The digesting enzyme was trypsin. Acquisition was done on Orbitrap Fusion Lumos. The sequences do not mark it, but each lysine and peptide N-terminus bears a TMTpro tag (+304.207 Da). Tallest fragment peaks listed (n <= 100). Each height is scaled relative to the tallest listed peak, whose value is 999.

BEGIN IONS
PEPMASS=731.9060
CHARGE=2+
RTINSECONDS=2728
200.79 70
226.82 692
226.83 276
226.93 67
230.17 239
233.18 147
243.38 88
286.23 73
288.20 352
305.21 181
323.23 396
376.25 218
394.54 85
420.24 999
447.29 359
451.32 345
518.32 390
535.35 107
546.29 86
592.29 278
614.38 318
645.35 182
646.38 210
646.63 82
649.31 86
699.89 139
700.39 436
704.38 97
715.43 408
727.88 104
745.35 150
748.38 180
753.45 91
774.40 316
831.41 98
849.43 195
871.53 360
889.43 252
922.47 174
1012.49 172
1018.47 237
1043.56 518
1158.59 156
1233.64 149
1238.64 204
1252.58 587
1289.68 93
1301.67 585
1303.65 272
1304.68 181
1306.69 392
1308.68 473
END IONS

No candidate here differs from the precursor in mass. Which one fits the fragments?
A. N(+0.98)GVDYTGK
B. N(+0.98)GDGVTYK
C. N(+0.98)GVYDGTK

B. Matched b and y ions per candidate: 4 for A, 11 for B and 4 for C.

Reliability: firm
Labelled peaks:
305.21: tag ion
420.24: b1
451.32: y1
592.29: b3
614.38: y2
649.31: b4
715.43: y3
748.38: b5
831.41: b6-H2O
849.43: b6
871.53: y5
1012.49: b7
1043.56: y7